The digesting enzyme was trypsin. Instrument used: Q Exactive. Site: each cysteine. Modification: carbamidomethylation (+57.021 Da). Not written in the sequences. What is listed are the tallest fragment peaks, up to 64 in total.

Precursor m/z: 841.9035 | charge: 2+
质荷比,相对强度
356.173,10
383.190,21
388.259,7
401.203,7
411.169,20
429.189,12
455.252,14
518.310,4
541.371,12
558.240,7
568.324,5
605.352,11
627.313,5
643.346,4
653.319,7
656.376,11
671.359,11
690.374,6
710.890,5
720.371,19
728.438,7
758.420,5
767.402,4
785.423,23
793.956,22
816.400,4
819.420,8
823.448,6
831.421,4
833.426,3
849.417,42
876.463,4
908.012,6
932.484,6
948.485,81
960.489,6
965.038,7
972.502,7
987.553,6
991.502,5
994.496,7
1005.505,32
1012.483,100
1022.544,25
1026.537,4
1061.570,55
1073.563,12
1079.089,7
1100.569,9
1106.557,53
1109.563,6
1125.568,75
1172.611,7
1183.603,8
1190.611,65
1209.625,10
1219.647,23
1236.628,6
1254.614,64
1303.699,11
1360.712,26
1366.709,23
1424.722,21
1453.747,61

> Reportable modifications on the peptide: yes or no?
Yes, the peptide is modified: oxidation on M10.

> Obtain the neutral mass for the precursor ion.
1681.792 Da, which is the difference m/z − 1.00728 multiplied by 2.

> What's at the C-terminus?
Arginine [R].

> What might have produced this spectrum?
EEGLELYEDM[+15.9949]ILGR
Chance of being right: 99%

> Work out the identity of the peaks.
y5 (605.352); y6 (720.371); y7 (849.417); y8 (1012.483); y9 (1125.568); y10 (1254.614); y12 (1424.722); b5 (558.240); y6-CH4SO (656.376); y7-CH4SO (785.423); y7-H2O (831.421); y8-CH4SO (948.485); y9-CH4SO (1061.570); y10-CH4SO (1190.611); y11-CH4SO (1303.699); y12-CH4SO (1360.712); b6-H2O (653.319)
Likely co-fragmented peptide: TQSFLTWESLESVR/2 at m/z 841.93, with y8 (1005.505); y9 (1106.557); y10 (1219.647); y11 (1366.709); y12 (1453.747)